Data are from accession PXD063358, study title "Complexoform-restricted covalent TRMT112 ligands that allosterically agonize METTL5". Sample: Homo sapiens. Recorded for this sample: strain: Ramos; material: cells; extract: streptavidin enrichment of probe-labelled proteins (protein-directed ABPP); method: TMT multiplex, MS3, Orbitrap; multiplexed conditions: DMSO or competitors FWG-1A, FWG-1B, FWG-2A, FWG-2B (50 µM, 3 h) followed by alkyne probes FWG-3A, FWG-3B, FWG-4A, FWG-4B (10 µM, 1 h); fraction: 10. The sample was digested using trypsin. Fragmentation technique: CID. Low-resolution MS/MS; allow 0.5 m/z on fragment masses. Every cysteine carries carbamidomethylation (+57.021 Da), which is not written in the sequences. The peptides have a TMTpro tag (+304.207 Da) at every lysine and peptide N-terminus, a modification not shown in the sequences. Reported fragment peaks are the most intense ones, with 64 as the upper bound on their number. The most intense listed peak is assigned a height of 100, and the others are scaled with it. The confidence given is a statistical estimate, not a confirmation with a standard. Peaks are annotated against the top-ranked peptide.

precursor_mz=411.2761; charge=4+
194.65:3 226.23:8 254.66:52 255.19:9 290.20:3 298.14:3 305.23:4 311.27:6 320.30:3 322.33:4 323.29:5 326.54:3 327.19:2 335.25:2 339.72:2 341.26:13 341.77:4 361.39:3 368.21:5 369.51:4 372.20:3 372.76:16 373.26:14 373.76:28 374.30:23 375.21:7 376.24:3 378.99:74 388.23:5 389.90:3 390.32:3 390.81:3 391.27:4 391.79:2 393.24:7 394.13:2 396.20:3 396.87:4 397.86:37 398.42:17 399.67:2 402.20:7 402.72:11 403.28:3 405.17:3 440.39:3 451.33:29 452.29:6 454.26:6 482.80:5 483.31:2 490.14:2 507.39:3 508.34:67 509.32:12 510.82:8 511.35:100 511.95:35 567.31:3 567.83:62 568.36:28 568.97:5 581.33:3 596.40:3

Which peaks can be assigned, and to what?
451.33 y1 +K, 508.34 y2 +G, 254.66 y2²⁺, 511.35 b5²⁺, 567.83 b6²⁺ +L, 452.29 y1 iso1, 509.32 y2 iso1

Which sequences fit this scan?
KAVGGLGK [very strong, 99%]

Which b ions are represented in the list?
b5 and b6.